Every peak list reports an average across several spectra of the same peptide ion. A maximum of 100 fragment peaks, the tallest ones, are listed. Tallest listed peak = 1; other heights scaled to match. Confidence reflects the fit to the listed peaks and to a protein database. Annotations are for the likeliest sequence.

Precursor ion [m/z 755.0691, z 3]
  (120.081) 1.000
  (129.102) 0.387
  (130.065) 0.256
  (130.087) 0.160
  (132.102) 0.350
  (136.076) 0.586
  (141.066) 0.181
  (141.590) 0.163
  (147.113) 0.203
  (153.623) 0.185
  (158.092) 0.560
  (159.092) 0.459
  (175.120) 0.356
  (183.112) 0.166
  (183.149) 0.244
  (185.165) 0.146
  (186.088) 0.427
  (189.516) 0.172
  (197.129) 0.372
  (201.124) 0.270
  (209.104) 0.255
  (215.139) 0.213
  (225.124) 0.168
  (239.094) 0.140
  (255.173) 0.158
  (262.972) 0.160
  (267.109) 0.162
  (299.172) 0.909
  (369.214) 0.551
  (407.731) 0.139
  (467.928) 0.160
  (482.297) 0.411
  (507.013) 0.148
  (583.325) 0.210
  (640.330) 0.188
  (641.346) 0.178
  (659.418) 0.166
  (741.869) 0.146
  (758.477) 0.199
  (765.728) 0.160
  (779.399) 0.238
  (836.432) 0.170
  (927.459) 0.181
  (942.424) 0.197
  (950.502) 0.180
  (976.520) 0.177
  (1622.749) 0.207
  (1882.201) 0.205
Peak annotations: 132.102 y1, 640.330 y5, 186.088 b2, 299.172 b3, 583.325 b6, 927.459 b10, 158.092 a2
What it could be:
#1 NALVNAASADAIASLLQHELEL: probable
Mods: none
Molecular formula: C98H163N27O34
Theoretical neutral mass: 2262.1856 Da
Source protein: Multiphosphoryl transfer protein 2 (ptsA, P32670)
Location: 812-833
Species: Escherichia coli

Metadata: In terms of species, the sample is from Escherichia coli. Fragmentation | HCD.